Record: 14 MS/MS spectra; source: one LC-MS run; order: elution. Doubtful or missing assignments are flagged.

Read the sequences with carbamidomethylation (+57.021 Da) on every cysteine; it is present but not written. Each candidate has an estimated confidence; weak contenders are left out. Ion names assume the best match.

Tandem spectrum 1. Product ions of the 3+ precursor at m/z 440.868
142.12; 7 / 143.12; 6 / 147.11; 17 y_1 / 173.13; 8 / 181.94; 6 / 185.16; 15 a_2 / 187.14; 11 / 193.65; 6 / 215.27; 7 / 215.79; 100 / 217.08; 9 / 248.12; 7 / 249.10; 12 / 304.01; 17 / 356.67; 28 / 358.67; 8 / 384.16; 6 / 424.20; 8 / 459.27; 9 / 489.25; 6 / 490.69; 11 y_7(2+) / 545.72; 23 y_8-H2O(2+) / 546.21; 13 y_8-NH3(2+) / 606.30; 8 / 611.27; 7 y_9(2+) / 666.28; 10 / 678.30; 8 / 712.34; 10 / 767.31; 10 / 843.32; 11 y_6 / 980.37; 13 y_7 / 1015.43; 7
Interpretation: VLQHYQ[+0.9840]ECDK, 0.70; or anything else, 0.30

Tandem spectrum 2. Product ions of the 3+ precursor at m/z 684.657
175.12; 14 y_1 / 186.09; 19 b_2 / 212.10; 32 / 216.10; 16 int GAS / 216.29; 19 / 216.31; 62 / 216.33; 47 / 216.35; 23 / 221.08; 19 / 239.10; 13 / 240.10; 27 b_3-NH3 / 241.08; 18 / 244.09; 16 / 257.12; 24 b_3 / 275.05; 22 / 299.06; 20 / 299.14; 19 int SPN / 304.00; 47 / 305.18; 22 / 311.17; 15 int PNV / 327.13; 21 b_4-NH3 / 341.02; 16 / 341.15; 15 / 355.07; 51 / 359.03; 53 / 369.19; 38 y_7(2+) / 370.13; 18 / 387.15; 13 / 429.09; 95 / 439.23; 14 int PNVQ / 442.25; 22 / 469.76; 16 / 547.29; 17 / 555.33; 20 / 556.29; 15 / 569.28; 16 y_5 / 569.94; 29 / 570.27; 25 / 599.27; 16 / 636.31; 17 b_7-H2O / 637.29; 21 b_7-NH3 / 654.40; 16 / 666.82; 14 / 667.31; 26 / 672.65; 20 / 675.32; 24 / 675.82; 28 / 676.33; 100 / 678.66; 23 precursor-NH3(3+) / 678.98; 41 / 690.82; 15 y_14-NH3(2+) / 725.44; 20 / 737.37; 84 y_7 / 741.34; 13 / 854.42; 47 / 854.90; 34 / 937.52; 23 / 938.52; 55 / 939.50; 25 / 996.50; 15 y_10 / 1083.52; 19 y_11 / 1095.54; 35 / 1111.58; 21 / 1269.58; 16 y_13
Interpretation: QGASPNVQDASGTTPAHDAAR picked at isotope +1, 0.90
Mods: none | Bond coverage: 8 of 20 | Taxon: Bos taurus

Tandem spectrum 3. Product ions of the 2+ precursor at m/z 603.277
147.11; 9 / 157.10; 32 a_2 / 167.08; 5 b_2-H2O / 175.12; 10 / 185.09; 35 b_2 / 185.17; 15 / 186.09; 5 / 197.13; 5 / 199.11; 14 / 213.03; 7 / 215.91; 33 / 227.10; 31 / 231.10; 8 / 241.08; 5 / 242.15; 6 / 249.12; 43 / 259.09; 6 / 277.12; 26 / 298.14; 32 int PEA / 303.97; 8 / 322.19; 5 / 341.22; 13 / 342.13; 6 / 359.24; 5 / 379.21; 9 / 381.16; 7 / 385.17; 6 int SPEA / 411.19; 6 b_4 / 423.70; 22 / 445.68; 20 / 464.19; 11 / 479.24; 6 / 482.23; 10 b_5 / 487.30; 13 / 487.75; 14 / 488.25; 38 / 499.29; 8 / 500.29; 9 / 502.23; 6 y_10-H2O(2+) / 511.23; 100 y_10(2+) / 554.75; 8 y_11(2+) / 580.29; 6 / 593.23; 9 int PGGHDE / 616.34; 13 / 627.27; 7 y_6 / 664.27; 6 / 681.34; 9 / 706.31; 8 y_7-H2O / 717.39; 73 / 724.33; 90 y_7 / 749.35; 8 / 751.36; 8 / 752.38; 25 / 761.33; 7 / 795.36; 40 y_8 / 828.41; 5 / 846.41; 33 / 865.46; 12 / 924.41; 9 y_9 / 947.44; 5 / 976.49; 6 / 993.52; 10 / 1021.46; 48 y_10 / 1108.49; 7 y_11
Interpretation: PSPEAPGGHDEL, 0.99
Mods: none | Bond coverage: 6 of 11 | Taxon: Bos taurus

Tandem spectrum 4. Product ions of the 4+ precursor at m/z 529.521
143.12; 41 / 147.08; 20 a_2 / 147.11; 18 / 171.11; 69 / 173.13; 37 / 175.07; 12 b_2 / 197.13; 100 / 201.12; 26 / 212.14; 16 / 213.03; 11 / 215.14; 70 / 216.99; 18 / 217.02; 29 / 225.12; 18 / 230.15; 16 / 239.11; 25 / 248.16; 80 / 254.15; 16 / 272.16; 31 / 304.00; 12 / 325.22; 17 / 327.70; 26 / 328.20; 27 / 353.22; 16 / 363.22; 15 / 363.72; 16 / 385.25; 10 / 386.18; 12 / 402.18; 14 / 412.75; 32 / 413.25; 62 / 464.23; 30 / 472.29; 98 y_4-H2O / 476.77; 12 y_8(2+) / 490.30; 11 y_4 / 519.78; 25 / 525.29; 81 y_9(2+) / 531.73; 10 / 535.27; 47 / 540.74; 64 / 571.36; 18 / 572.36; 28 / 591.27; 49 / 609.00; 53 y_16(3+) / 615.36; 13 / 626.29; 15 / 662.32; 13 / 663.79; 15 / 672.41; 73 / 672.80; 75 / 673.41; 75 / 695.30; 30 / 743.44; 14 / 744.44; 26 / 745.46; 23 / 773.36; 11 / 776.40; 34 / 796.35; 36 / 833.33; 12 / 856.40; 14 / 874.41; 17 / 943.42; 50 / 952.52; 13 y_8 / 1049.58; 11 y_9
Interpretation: SSDPRPQPAEPPDHLTITR picked at isotope +1, 0.55; or anything else, 0.45

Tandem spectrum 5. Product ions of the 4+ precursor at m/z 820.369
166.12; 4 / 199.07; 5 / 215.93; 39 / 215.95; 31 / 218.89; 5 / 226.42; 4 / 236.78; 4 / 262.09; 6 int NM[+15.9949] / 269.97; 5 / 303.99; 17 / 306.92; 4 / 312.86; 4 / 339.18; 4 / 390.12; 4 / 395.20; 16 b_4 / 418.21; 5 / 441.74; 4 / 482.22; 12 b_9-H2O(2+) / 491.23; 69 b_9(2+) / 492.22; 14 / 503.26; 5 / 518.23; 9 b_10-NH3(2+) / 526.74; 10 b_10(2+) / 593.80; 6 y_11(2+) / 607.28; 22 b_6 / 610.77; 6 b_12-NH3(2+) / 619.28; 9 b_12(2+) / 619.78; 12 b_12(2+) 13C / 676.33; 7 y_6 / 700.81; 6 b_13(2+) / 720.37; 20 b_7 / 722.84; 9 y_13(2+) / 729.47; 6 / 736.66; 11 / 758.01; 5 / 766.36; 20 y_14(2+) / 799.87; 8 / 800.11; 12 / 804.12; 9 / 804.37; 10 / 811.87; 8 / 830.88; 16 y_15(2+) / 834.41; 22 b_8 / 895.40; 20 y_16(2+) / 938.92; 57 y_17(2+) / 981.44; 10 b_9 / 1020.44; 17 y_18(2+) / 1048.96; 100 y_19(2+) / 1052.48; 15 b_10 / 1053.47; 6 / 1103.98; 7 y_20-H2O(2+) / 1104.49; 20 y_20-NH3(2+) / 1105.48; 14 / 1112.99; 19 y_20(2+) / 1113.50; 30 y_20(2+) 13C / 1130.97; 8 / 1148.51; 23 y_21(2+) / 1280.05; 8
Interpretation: HGLSPDLNM[+15.9949]AQGYSEESEEERGPAPGPSYR picked at isotope +2, 0.99
Mods: oxidation on M9 | Bond coverage: 15 of 29 | Taxon: Bos taurus

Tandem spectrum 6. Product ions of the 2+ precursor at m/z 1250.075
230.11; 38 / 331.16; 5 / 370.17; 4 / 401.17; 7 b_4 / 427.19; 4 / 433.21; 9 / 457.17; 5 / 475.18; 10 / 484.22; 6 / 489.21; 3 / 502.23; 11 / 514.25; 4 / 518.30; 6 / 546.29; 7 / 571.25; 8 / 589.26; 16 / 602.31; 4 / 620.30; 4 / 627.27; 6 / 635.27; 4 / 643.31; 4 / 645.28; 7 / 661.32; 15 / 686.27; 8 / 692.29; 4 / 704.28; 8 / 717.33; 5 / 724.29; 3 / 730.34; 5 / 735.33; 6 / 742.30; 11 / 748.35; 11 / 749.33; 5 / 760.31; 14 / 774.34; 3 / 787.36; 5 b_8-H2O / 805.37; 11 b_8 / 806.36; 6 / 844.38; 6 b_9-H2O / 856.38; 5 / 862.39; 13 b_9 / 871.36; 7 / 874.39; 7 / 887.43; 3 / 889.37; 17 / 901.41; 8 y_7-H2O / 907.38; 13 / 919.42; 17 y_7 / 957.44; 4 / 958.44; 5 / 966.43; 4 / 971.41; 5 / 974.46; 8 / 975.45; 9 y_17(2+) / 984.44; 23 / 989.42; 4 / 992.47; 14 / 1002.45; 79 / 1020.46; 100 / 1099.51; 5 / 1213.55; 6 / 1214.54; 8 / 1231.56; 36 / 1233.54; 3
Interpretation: EDGVFVASGSCLDQLDYSLEHR picked at isotope +2, 0.40; or anything else, 0.60

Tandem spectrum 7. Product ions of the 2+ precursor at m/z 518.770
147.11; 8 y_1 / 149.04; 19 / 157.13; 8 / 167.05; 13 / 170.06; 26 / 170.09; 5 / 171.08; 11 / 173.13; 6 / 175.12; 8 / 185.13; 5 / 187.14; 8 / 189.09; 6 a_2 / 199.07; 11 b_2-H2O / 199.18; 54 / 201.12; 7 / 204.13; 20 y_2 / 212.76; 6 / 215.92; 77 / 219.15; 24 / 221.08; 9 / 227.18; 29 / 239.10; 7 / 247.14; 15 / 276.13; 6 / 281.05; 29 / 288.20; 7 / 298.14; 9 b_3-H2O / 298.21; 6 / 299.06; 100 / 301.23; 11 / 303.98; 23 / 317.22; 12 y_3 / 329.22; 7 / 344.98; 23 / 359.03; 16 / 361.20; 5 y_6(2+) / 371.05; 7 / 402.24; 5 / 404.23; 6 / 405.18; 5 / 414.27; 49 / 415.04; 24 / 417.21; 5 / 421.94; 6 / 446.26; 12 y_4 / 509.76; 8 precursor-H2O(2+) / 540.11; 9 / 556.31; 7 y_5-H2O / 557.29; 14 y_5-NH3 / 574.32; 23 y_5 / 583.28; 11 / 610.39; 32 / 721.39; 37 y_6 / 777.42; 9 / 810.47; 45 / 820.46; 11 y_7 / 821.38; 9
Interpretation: ESVFQELGK, 0.99
Mods: none | Bond coverage: 7 of 8 | Taxon: Bos taurus | Specificity: one end was not made by the enzyme

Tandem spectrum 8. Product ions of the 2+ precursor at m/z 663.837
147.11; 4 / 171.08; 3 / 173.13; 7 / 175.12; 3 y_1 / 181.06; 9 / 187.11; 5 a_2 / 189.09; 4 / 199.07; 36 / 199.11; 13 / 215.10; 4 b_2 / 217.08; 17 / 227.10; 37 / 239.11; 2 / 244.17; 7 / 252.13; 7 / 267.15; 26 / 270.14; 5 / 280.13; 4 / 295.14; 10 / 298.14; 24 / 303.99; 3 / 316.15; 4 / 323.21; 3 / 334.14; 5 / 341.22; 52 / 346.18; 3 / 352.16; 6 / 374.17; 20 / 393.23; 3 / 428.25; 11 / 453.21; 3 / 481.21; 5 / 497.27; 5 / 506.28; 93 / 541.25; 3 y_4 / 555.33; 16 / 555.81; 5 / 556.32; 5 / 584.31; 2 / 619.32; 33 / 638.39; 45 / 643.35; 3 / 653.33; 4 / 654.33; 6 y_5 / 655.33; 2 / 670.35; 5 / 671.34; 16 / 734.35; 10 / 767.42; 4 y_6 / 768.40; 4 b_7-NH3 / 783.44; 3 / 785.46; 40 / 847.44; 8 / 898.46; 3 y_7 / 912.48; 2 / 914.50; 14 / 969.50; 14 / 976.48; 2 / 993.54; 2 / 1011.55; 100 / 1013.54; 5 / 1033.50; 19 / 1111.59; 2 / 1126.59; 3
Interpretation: DVVNMLLNHDR picked at isotope +1, 0.65; or anything else, 0.35

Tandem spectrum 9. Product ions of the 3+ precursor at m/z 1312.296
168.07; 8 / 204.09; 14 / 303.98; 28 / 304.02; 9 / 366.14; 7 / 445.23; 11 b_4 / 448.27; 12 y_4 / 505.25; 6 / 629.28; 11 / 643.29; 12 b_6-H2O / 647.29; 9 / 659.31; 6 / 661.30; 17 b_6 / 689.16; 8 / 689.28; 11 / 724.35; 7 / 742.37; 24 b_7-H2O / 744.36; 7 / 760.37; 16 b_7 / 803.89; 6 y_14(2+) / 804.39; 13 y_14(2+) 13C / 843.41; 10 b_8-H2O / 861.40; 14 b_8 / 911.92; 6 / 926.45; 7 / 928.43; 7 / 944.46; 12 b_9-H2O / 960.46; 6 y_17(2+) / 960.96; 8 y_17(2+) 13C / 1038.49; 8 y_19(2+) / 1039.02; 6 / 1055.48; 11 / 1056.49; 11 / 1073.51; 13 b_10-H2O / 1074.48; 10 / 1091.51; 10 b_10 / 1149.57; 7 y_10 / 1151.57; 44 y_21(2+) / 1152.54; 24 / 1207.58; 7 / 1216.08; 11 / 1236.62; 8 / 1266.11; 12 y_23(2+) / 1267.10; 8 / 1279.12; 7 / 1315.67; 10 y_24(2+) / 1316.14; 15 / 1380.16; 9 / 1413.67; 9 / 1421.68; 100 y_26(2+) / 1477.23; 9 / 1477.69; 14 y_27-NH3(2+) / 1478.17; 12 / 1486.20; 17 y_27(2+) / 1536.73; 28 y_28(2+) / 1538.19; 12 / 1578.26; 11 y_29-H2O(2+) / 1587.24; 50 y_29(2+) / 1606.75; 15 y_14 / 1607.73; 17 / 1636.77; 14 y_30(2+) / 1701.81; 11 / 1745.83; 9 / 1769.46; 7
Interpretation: LTETSEVTTEPDVTQPEGVVVN[+0.9840]GREDEQTVEDTLSK picked at isotope +2, 0.90
Mods: deamidation on N22 | Bond coverage: 14 of 35 | Taxon: Bos taurus

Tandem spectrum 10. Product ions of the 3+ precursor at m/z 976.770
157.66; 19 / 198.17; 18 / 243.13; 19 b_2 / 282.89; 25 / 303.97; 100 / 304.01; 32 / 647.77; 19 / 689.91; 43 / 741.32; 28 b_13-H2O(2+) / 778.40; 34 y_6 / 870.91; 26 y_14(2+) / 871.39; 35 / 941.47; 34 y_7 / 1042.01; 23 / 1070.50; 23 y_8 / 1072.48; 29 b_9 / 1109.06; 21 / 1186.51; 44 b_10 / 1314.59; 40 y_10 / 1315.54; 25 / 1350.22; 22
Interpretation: LENKPEDDMNPSELDEEYLM[+15.9949]ELEK picked at isotope +2, 0.90
Mods: oxidation on M20 | Bond coverage: 7 of 23 | Taxon: Bos taurus

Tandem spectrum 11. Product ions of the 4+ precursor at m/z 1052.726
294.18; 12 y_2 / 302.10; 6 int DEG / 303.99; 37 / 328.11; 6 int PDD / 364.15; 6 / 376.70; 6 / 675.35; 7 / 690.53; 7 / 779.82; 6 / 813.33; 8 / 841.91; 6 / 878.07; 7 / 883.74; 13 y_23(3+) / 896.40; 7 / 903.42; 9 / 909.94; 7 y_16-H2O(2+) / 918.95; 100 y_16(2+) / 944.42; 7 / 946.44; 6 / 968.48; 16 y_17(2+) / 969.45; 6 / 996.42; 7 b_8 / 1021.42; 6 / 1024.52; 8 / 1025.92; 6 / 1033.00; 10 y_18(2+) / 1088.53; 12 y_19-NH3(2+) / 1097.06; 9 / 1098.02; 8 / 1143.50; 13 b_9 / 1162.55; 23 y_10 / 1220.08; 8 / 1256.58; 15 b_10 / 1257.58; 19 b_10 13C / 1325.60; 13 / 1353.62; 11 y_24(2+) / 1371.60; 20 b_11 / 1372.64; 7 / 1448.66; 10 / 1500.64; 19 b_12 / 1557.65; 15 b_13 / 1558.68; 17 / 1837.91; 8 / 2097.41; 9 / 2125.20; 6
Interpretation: YTEERESTFLDEGPDDEQEVPPLEHTPQSPWASDFK picked at isotope +2, 0.90
Mods: none | Bond coverage: 11 of 35 | Taxon: Bos taurus

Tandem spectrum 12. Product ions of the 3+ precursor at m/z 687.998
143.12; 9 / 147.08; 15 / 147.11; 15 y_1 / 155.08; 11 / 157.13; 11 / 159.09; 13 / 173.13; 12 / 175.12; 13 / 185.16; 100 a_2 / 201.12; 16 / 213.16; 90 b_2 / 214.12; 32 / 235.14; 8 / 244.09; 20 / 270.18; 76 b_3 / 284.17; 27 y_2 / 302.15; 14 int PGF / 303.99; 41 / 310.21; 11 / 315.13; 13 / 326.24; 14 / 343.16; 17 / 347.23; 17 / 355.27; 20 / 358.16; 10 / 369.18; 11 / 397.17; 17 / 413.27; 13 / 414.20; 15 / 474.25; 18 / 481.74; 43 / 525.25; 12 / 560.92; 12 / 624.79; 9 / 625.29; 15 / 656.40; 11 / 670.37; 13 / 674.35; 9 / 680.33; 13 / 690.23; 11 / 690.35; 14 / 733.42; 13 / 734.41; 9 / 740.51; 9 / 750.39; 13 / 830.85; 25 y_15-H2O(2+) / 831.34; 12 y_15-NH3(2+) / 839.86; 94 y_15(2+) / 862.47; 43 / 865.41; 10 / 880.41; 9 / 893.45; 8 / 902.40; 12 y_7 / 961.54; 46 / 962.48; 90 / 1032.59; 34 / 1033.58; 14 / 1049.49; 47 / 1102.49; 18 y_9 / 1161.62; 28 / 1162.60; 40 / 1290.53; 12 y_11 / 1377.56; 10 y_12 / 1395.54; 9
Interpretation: VIGLPGFSGMAEECITDHK picked at isotope +1, 0.99
Mods: only the fixed ones | Bond coverage: 9 of 18

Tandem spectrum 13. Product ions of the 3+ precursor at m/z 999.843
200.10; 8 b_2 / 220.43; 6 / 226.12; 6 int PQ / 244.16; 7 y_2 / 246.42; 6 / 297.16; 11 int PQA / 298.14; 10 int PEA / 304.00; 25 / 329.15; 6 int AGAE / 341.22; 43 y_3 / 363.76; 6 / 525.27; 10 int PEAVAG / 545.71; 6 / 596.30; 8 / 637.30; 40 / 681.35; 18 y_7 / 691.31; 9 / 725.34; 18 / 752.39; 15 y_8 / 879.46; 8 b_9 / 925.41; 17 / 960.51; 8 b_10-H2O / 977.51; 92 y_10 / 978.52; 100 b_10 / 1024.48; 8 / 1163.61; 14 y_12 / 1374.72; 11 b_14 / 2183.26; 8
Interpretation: AQVSGPEPLVPEAVAGAEMSVPQAPGADPPK picked at isotope +1, 0.90
Mods: none | Bond coverage: 10 of 30 | Taxon: Bos taurus

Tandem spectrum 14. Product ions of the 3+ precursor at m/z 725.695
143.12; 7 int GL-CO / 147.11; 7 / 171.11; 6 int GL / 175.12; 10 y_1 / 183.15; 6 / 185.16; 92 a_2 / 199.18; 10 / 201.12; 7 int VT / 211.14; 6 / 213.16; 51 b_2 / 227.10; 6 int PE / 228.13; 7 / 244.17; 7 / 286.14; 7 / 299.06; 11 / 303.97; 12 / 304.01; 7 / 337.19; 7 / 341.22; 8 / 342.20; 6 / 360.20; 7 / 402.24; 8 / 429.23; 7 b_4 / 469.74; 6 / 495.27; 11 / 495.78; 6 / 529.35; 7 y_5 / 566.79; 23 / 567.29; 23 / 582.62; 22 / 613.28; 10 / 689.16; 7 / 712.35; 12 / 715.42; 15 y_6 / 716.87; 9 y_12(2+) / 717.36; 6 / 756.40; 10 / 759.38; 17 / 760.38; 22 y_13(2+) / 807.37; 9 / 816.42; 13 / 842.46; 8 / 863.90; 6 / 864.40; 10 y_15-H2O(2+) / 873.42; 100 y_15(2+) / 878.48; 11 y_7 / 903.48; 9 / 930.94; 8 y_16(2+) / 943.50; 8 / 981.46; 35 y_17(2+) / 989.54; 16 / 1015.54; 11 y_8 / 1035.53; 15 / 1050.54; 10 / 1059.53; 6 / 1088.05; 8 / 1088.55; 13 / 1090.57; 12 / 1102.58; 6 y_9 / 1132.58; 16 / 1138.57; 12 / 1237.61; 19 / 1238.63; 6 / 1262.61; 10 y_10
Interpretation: LVTDPESGLCSHYWGAILR picked at isotope +1, 0.99
Mods: only the fixed ones | Bond coverage: 12 of 18 | Taxon: Bos taurus

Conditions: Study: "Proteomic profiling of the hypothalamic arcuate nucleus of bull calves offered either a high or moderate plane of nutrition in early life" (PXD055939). Organism of origin: Bos taurus. enzyme=trypsin. Fragment spectra were generated by HCD and measured on Q Exactive HF.